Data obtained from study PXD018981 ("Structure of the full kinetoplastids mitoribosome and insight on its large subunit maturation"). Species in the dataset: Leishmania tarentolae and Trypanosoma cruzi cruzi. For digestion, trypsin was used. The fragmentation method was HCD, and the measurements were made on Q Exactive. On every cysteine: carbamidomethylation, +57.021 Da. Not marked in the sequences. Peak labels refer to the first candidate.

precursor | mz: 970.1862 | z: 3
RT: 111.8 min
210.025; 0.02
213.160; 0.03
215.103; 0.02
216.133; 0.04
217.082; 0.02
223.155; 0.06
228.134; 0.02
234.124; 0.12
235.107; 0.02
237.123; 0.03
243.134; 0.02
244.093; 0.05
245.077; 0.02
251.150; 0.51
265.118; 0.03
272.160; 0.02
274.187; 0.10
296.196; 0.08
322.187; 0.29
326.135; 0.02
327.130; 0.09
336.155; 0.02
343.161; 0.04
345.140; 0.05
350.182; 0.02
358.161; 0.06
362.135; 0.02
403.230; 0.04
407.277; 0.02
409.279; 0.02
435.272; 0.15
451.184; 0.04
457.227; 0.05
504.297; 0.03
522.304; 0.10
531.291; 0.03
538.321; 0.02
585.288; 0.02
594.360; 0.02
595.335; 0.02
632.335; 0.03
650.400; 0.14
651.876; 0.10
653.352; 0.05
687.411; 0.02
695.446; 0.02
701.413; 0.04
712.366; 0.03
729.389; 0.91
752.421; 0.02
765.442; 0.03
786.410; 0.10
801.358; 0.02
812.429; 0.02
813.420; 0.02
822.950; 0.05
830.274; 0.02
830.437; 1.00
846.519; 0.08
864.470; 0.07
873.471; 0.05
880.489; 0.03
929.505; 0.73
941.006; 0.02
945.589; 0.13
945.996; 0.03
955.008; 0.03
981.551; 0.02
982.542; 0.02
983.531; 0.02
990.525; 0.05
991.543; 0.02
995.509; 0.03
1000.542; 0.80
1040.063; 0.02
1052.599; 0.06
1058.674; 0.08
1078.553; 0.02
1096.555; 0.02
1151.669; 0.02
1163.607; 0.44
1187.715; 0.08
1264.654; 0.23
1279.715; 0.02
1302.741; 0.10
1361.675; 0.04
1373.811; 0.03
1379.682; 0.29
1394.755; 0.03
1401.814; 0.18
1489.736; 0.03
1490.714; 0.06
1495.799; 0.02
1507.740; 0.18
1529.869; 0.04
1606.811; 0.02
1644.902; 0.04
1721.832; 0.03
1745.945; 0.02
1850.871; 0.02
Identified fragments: 274.19 -> y2, 403.23 -> y3, 531.29 -> y4, 632.34 -> y5, 729.39 -> y6, 830.44 -> y7, 929.51 -> y8, 1000.54 -> y9, 1163.61 -> y10, 1264.65 -> y11, 1379.68 -> y12, 1507.74 -> y13, 1606.81 -> y14, 1721.83 -> y15, 1850.87 -> y16, 251.15 -> b2, 322.19 -> b3, 435.27 -> b4, 522.30 -> b5, 650.40 -> b6, 846.52 -> b8, 945.59 -> b9, 1058.67 -> b10, 1187.72 -> b11, 594.36 -> b11 2+, 1302.74 -> b12, 651.88 -> b12 2+, 1401.81 -> b13, 701.41 -> b13 2+, 1529.87 -> b14, 765.44 -> b14 2+, 1644.90 -> b15, 822.95 -> b15 2+, 1745.95 -> b16, 873.47 -> b16 2+, 955.01 -> b17 2+, 990.53 -> b18 2+, 1040.06 -> b19 2+, 712.37 -> y6-NH3, 812.43 -> y7-H2O, 1361.68 -> y12-H2O, 1489.74 -> y13-H2O, 1490.71 -> y13-NH3, 504.30 -> b5-H2O, 864.47 -> b16-H2O 2+, 946.00 -> b17-H2O 2+, 223.16 -> a2, 407.28 -> a4, 1373.81 -> a13, 213.16 -> int VL, 215.10 -> int DV, 216.13 -> int SK, 217.08 -> int DT, 228.13 -> int VQ, 235.11 -> int YA, 237.12 -> int TY-CO, 243.13 -> int LE, 244.09 -> int QD, 245.08 -> int ED, 265.12 -> int TY, 272.16 -> int ALS, 296.20 -> int PVV, 327.13 -> int QDT-H2O, 336.16 -> int TYA, 343.16 -> int DVQ, 345.14 -> int QDT, 358.16 -> int LED, 409.28 -> int PVVL, 451.18 -> int DTYA, 457.23 -> int VLED, 538.32 -> int PVVLE, 653.35 -> int PVVLED
Possible sequences:
1) LHALSKPVVLEDVQDTYAVTPTQEVR [99%]
Mods: none | Elemental formula: C129H210N34O42 | Bonds covered: 22 of 25 | Organism: Leishmania tarentolae | Neutral mass: 2907.537 Da | Stretches of unproven order: L1-H2, P7-V8, V25-R26